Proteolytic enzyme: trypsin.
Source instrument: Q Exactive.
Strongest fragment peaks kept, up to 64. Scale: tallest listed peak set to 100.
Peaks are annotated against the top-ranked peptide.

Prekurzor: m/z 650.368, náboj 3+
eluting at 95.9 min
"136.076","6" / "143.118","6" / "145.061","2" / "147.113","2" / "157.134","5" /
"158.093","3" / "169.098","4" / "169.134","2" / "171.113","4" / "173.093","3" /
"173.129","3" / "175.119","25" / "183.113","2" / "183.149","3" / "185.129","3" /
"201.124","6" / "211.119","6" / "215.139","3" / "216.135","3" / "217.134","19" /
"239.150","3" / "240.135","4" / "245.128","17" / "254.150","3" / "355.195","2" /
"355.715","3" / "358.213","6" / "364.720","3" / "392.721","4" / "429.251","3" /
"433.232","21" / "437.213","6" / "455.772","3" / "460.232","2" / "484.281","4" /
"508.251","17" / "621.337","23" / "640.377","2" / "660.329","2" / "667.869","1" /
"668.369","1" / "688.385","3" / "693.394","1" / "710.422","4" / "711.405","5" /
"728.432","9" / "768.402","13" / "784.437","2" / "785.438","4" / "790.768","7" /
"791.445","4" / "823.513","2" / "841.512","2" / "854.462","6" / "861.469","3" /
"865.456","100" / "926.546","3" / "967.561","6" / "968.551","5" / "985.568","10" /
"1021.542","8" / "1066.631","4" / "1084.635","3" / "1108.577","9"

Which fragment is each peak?
175.119 -> y1; 437.213 -> y3; 508.251 -> y4; 621.337 -> y5; 768.402 -> y6; 865.456 -> y7; 433.232 -> y7(2+); 1021.542 -> y9; 1108.577 -> y10; 728.432 -> b7; 364.720 -> b7(2+); 841.512 -> b8; 985.568 -> b10; 1084.635 -> b11; 158.093 -> y1-17; 239.150 -> b2-18; 240.135 -> b2-17; 710.422 -> b7-18; 711.405 -> b7-17; 355.715 -> b7-18(2+); 455.772 -> b9-18(2+); 967.561 -> b10-18; 484.281 -> b10-18(2+); 1066.631 -> b11-18; 145.061 -> internal-SG; 157.134 -> internal-AL-28; 173.093 -> internal-TA; 173.129 -> internal-SL-28; 183.113 -> internal-SL-18; 185.129 -> internal-AL; 201.124 -> internal-SL; 215.139 -> internal-LT; 217.134 -> internal-PF-28; 245.128 -> internal-PF; 254.150 -> internal-GVP; 358.213 -> internal-PFI; 429.251 -> internal-PFIA

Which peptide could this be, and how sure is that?
QKVSLTALSGVPFIAFDR [0.99]

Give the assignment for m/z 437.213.
m/z 437.213 is identified as y3, representing the last 3 residues (FDR), charge 1+.

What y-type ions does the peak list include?
y1, y3, y4, y5, y6, y7, y9 and y10.

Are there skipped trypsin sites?
1 (after K2).

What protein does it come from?
Transcriptional regulator, LysR family (MXAN_1402, Q1DCG4), residues 179 to 196.